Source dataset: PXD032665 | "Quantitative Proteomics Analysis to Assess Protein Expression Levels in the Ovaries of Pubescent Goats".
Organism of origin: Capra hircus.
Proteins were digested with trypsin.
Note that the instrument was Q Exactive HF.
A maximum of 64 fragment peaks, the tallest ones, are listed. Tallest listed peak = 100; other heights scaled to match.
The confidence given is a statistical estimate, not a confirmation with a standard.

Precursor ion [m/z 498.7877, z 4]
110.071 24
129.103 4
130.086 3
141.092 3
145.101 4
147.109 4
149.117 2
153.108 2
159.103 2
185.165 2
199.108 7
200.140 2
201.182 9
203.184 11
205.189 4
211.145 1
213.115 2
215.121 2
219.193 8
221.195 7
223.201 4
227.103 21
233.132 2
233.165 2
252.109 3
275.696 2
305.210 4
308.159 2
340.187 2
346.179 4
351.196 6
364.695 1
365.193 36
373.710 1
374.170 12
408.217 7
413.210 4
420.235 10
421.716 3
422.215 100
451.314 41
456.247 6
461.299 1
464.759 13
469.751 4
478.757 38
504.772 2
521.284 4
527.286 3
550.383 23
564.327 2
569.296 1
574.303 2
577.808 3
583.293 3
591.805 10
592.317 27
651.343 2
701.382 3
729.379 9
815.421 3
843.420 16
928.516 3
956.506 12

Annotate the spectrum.
110.071: H immonium; 199.108: internal-PE-CO; 227.103: internal-PE; 252.109: internal-HN; 275.696: y2++; 305.210: cleaved tag; 340.187: internal-LPE; 365.193: b4++; 374.170: internal-PEF; 413.210: b5-H2O++; 420.235: b1; 422.215: b5++; 451.314: y1; 469.751: b6-H2O++; 478.757: b6++; 521.284: b2; 527.286: b7++; 550.383: y2; 564.327: a3; 574.303: b3-H2O; 583.293: b8-NH3++; 591.805: b8++; 592.317: b3; 701.382: a4; 729.379: b4; 843.420: b5; 928.516: a6; 956.506: b6

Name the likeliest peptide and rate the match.
  [iTRAQ8plex]-DTAHNLPEFIVK[iTRAQ8plex] (prob. 0.99)

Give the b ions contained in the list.
b1, b2, b3, b4, b5, b6, b7 and b8.

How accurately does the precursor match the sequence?
Referenced to the computed m/z of 498.7898, the error is -4.2 ppm.

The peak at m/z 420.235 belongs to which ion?
You are looking at b1 at m/z 420.235, which corresponds to the first residue (D), charge 1+.

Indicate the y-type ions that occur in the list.
y1 and y2.